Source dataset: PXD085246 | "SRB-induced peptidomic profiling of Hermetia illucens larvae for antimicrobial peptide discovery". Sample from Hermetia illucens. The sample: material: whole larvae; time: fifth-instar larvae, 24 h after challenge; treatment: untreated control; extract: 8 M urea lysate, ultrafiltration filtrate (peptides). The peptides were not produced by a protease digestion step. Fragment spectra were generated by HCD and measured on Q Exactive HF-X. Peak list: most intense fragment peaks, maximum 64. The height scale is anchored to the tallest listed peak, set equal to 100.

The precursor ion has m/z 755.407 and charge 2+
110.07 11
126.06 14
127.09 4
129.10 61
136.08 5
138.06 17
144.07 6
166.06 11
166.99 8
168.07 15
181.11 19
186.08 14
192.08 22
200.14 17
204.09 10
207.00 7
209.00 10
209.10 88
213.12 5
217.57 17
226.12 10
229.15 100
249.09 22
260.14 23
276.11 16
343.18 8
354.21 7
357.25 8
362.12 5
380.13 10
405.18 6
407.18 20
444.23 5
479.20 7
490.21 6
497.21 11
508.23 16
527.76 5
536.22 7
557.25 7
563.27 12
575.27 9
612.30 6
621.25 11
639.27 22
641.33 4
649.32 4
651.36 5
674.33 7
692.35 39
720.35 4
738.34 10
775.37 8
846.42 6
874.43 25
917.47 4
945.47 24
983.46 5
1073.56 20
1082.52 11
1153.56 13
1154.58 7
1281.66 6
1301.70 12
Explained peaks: 110.07 [imm H] | 136.08 [imm Y] | 181.11 [a2] | 209.10 [b2] | 229.15 [y2] | 354.21 [internal PQK] | 357.25 [y3] | 641.33 [b11^2] | 651.36 [y11^2] | 674.33 [b6-NH3] | 983.46 [b8] | 1082.52 [b9] | 1153.56 [b10] | 1281.66 [b11] | 1301.70 [y11]
Sequences that fit:
  AHPQKEEYVAKPL	90%
Formula: C69H108N18O20
Theoretical neutral mass: 1508.7987 Da
Matched intensity: 32%
Bonds covered: 5 of 12
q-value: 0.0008
Observed mass: 1508.799 Da